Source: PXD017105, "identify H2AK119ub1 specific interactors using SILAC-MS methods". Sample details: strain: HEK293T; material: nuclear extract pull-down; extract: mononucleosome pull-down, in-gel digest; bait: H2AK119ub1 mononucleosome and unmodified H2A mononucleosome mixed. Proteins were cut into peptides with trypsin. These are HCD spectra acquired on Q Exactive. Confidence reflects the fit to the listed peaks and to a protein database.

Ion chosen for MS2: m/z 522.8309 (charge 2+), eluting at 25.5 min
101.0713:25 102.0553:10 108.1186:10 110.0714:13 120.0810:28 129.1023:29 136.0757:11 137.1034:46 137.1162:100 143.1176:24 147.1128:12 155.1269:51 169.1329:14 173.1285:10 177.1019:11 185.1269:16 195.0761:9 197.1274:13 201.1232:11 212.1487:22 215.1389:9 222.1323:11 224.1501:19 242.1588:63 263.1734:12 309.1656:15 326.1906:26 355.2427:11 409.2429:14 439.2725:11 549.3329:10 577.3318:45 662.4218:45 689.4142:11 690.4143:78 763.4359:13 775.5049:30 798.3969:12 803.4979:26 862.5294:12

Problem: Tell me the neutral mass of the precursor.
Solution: 1043.647 Da, i.e. (m/z − 1.00728) × 2.

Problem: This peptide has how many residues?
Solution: 9 residues in total.

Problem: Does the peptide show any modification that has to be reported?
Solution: Yes. The peptide carries the following: a heavy SILAC label on R2 and a heavy SILAC label on K9.

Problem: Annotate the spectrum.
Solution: [(155.1269, "y1"), (242.1588, "y2"), (355.2427, "y3"), (409.2429, "b3"), (577.3318, "b5"), (690.4143, "b6"), (803.4979, "b7"), (137.1162, "y1-H2O"), (224.1501, "y2-H2O"), (263.1734, "b2-NH3"), (662.4218, "a6"), (775.5049, "a7"), (102.0553, "Imm-E")]

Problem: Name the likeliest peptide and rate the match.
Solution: IR(+10)EPALLSK(+8)
Match confidence: 0.99
Competing matches: none close

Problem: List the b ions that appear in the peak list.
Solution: b3, b5, b6 and b7.

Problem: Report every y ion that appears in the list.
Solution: y1, y2 and y3.